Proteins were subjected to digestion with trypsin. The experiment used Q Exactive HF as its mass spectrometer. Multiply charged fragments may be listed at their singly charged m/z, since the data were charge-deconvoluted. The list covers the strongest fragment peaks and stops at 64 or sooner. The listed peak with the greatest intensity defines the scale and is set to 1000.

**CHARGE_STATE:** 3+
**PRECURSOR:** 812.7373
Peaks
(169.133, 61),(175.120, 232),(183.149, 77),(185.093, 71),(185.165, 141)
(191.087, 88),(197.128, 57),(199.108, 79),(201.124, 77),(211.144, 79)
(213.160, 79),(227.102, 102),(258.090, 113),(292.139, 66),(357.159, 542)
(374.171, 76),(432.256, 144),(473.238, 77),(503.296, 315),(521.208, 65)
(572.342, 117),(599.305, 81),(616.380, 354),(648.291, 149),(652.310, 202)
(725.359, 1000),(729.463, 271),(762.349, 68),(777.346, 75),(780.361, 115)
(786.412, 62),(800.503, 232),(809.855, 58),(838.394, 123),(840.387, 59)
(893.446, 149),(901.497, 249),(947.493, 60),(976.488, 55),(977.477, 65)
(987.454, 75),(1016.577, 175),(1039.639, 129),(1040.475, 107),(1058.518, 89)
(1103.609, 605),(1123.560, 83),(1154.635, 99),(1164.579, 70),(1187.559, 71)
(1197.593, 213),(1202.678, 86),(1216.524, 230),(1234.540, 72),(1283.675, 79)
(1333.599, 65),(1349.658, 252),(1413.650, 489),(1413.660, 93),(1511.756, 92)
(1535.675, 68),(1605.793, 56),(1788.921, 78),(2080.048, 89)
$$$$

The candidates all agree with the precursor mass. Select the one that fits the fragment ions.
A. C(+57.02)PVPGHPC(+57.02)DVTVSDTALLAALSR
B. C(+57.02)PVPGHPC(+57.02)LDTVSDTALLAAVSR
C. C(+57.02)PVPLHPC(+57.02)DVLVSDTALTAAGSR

B, C(+57.02)PVPGHPC(+57.02)LDTVSDTALLAAVSR. Matches among the b and y ions: 6 for A, 17 for B and 4 for C.

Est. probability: 99%
Labelled peaks:
  169.133 internal PV-CO
  175.120 y(1)
  197.128 internal PV
  201.124 internal TV
  258.090 b(2)
  292.139 internal PGH
  357.159 b(3)
  432.256 y(4)
  503.296 y(5)
  616.380 y(6)
  648.291 b(6)
  729.463 y(7)
  800.503 y(8)
  809.855 b(15)-H2O++
  1016.577 y(10)
  1103.609 y(11)
  1202.678 y(12)
  1216.524 b(11)-H2O
  1234.540 b(11)
  1333.599 b(12)
  1535.675 b(14)
  1788.921 y(17)
  2080.048 y(20)